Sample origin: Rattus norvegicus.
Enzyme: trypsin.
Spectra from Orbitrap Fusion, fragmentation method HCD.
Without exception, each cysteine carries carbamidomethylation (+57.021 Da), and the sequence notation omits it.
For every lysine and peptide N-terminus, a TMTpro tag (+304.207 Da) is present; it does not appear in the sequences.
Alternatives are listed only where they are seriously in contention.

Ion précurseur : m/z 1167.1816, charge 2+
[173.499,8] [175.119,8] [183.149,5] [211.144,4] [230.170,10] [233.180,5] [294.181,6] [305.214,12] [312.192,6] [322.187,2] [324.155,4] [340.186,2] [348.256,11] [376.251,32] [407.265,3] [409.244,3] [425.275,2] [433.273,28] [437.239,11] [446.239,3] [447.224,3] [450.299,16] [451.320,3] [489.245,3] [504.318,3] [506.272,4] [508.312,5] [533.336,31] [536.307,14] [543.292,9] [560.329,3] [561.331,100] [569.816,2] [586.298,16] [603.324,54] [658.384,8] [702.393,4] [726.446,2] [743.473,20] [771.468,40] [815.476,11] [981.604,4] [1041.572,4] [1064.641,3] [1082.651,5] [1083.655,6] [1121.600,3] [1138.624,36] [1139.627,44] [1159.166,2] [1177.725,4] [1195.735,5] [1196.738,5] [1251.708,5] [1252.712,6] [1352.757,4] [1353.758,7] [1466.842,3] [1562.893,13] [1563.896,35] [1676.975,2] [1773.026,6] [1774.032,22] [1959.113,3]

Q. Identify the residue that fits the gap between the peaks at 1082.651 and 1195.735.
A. gap=113.084; residue=leucine or isoleucine (L/I); residue mass=113.084

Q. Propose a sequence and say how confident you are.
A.
#1 AGQPLPLTLPPELVPPSFR - confident

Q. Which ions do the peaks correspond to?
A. 175.119 y_1 | 183.149 int. PL-CO | 211.144 int. PL | 294.181 int. VPP | 305.214 tag ion | 312.192 int. PLT | 322.187 y_2 | 324.155 int. PPE | 340.186 int. PEL | 348.256 a_1 | 376.251 b_1 | 407.265 int. LVPP | 409.244 int. TLPP | 425.275 int. LPLT | 433.273 b_2 | 437.239 int. LPPE | 489.245 y_4-NH3 | 506.272 y_4 | 533.336 a_3 | 536.307 int. PPELV | 561.331 b_3 | 569.816 y_10²⁺ | 586.298 y_5-NH3 | 603.324 y_5 | 658.384 b_4 | 702.393 y_6 | 743.473 a_5 | 771.468 b_5 | 815.476 y_7 | 981.604 b_7 | 1041.572 y_9 | 1064.641 b_8-H2O | 1082.651 b_8 | 1083.655 b_8+i | 1121.600 y_10-NH3 | 1138.624 y_10 | 1139.627 y_10+i | 1177.725 b_9-H2O | 1195.735 b_9 | 1196.738 b_9+i | 1251.708 y_11 | 1252.712 y_11+i | 1352.757 y_12 | 1353.758 y_12+i | 1562.893 y_14 | 1773.026 y_16

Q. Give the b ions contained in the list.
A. b1, b2, b3, b4, b5, b7, b8 and b9.

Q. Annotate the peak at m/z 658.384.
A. For m/z 658.384, the assignment is b_4: the first 4 residues (AGQP), charge 1+.